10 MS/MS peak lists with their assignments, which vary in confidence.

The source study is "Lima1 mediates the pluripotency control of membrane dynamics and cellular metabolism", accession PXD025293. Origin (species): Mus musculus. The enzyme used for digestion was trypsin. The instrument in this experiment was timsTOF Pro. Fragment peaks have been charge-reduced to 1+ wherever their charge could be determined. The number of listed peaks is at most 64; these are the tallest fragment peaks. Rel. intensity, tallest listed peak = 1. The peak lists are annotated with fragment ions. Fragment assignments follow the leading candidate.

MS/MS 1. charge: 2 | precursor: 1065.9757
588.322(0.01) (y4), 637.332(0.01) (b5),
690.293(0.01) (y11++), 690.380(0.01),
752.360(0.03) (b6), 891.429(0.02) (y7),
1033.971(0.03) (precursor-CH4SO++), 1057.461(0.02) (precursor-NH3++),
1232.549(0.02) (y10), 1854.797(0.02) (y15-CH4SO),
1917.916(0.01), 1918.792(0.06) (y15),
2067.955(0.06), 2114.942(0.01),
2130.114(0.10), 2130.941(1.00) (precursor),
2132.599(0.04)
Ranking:
  IVFNYDM[Oxidation]PEDSDTYLHR | 90%
Molecular formula: C94H135N23O32S
Share of listed intensity explained: 84%
Peptide ends: one end was not made by the enzyme

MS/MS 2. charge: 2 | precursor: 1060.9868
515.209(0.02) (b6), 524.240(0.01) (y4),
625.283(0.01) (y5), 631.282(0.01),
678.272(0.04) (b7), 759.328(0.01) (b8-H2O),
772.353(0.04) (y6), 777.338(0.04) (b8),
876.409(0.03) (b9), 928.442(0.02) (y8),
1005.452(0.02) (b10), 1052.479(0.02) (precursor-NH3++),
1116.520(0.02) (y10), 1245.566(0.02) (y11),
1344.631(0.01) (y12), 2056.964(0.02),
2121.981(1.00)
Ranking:
  GEAGAEYVVESTGVFTTM[Oxidation]EK | 90%
Molecular formula: C91H141N21O35S
Share of listed intensity explained: 24%
Peptide ends: one end was not made by the enzyme

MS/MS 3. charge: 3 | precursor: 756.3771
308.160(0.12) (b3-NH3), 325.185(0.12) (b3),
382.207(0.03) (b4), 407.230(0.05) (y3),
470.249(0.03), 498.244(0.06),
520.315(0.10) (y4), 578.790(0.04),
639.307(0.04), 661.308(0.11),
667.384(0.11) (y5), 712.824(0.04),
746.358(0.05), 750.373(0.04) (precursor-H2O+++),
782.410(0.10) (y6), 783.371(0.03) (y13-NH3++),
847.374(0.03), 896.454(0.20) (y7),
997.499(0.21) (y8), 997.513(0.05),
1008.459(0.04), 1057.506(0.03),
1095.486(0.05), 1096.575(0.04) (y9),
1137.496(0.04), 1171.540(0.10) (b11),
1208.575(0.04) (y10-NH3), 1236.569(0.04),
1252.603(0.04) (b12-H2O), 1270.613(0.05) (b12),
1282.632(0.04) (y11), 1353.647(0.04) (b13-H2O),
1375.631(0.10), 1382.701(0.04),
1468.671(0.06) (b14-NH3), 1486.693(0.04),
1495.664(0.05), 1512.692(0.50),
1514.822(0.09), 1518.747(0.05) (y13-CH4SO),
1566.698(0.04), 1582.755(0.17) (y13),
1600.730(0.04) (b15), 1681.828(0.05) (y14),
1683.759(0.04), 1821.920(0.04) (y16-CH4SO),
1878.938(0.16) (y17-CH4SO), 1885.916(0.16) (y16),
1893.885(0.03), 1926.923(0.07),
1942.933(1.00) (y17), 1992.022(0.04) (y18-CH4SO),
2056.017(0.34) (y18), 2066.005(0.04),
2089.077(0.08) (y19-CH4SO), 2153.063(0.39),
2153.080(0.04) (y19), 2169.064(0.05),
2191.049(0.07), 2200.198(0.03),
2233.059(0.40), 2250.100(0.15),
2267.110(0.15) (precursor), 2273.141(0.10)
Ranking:
  NPLGGFVHYGEVTNDFIM[Oxidation]LK | 99%
Molecular formula: C104H155N25O30S
Share of listed intensity explained: 57%
Peptide ends: one end was not made by the enzyme

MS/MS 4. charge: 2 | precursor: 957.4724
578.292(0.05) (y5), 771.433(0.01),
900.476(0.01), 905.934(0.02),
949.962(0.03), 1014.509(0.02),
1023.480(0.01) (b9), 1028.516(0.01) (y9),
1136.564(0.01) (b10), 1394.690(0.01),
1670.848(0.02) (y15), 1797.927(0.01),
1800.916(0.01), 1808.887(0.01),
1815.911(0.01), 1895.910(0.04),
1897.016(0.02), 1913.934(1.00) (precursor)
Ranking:
  DQSQSLNIHIAEPNYGK | 90%
Molecular formula: C82H128N24O29
Share of listed intensity explained: 84%
Peptide ends: one end was not made by the enzyme

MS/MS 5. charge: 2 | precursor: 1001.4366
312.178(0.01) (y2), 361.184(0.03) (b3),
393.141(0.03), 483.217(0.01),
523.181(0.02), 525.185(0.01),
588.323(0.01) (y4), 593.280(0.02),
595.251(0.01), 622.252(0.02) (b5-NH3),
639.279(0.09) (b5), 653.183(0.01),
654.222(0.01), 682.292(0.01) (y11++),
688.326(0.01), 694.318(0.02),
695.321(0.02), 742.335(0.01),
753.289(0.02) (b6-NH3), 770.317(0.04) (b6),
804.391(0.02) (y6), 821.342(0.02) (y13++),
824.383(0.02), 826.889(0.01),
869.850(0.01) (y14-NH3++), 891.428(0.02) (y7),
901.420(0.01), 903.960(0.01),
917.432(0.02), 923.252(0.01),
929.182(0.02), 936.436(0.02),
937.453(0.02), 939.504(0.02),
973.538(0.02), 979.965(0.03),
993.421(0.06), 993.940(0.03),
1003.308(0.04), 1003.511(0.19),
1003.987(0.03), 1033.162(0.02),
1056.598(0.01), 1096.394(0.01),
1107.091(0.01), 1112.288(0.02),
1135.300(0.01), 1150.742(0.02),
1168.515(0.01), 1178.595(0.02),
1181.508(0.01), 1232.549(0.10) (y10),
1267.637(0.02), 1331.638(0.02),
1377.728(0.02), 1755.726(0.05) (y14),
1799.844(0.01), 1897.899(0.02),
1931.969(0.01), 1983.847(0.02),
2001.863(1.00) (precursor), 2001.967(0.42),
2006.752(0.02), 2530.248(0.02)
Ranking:
  VFNYDMPEDSDTYLHR | 99%
Molecular formula: C88H124N22O30S
Share of listed intensity explained: 50%
Peptide ends: one end was not made by the enzyme

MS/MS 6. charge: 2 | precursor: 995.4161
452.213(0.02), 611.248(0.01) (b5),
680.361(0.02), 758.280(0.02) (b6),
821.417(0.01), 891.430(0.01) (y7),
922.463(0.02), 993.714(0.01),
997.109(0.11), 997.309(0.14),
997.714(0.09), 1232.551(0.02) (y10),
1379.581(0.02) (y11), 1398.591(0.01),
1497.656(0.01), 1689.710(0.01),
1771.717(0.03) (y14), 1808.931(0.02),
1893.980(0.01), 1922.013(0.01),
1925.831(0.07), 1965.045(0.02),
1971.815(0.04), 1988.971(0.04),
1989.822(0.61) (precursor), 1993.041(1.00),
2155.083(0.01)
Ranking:
  AFNYDM[Oxidation]PEDSDTYLHR | 90%
Molecular formula: C86H120N22O31S
Share of listed intensity explained: 30%
Peptide ends: one end was not made by the enzyme

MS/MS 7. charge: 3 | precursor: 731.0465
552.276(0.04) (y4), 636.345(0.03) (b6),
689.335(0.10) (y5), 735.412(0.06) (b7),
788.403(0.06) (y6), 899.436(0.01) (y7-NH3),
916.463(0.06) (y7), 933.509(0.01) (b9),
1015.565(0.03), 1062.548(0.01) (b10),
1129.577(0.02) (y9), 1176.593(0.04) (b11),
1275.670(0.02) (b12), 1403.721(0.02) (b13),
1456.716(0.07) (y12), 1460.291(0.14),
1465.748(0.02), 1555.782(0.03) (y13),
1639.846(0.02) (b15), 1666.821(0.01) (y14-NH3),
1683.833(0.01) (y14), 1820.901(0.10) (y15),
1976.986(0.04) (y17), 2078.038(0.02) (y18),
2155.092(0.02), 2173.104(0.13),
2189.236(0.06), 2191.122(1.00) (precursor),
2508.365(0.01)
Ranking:
  LTGVHQVPTENVQVHFTER | 99%
Molecular formula: C96H151N29O30
Share of listed intensity explained: 82%
Peptide ends: one end was not made by the enzyme

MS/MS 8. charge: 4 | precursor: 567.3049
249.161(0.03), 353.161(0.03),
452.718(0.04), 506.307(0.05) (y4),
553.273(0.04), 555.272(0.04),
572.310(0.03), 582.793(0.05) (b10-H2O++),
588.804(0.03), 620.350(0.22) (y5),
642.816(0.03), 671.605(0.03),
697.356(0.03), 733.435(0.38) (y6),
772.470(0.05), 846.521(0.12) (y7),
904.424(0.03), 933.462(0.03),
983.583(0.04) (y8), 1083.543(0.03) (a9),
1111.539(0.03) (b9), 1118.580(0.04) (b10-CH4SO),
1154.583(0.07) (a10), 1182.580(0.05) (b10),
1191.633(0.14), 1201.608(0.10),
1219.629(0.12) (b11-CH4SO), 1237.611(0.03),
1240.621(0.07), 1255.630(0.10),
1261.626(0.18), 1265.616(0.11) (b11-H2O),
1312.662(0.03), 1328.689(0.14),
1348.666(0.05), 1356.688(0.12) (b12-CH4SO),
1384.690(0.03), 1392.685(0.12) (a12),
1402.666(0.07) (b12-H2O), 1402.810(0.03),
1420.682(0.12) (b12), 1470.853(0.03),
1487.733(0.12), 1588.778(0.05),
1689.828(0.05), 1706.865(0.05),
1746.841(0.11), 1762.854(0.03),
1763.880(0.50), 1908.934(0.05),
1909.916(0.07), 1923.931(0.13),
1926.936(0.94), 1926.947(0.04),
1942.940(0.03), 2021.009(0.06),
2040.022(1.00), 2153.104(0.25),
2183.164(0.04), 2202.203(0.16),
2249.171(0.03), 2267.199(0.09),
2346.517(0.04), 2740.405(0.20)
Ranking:
  RRP[Oxidation]VM[Oxidation]SNHTATHILNFALR | 20%
  RRPVM[Oxidation]SNH[Oxidation]TATHILNFALR | 15%
  something else | 65%
These differ only in where the modification sits.

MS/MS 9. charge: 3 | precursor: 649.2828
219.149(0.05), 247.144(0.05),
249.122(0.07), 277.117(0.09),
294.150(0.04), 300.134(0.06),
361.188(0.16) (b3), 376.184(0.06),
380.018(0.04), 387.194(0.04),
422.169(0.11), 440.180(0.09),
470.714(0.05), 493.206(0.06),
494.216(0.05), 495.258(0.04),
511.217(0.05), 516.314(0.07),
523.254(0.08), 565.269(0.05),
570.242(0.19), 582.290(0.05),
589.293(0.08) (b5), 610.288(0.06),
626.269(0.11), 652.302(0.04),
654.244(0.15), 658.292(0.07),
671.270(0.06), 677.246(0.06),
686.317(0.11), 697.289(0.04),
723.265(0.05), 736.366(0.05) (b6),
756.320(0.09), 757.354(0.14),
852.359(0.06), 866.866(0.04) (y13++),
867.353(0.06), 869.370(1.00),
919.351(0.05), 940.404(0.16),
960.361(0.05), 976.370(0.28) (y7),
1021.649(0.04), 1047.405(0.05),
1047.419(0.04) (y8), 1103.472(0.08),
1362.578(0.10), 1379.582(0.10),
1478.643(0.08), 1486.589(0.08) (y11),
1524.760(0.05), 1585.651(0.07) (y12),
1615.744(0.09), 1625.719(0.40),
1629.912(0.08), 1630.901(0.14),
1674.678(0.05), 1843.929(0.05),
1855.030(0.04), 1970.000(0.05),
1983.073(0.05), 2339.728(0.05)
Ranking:
  NVFVEFYAPW[Dioxidation]C[Carbamidomethyl]GHC[Carbamidomethyl]K | 35%
  something else | 65%

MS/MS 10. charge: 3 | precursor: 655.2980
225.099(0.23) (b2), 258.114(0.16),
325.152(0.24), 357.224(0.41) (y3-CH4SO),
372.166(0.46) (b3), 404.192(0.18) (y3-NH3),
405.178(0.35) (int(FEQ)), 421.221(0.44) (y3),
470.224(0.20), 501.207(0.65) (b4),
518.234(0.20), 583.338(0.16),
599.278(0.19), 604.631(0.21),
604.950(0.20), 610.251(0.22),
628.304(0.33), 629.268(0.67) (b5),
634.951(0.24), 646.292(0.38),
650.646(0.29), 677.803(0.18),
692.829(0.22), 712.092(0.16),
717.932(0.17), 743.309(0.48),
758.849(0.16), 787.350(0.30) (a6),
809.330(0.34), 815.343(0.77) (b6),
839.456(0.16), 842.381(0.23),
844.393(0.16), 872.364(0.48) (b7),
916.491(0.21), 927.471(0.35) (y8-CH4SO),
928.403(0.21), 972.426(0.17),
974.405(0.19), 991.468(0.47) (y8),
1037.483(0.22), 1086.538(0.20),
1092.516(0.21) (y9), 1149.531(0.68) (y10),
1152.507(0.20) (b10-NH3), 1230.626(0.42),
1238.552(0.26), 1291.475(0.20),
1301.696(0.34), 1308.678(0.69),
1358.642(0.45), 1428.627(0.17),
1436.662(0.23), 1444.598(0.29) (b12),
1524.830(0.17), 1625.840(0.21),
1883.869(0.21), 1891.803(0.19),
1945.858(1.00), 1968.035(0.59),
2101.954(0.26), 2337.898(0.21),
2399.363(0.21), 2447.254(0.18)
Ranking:
  SHFEQWGTLT[Dehydrated]DC[Carbamidomethyl]VVM[Oxidation]R | 65%
  SHFEQWGTLTD[Dehydrated]C[Carbamidomethyl]VVM[Oxidation]R | 15%
  SHFEQWGT[Dehydrated]LTDC[Carbamidomethyl]VVM[Oxidation]R | 5%
  something else | 15%
These differ only in where the modification sits.